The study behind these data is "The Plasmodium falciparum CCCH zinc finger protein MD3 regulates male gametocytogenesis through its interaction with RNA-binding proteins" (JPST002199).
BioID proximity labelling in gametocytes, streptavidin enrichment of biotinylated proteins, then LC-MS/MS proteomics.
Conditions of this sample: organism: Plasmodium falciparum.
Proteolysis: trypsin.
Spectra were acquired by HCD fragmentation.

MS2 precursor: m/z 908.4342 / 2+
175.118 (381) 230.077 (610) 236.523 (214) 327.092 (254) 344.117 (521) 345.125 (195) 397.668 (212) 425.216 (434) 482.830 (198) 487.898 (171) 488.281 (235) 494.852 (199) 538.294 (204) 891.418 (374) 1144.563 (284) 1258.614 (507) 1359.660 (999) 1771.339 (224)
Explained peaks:
m/z 175.118: y1
m/z 230.077: b2
m/z 327.092: b3-17
m/z 344.117: b3
m/z 425.216: y3
m/z 538.294: y4
m/z 1144.563: y9
m/z 1258.614: y10
m/z 1359.660: y11
Top hit: DNNLTNNYSNKIYSR
Confidence in the match: 0.99
Formula: C76H118N24O28
Error: -0.5 ppm
Bond coverage: 8 of 14
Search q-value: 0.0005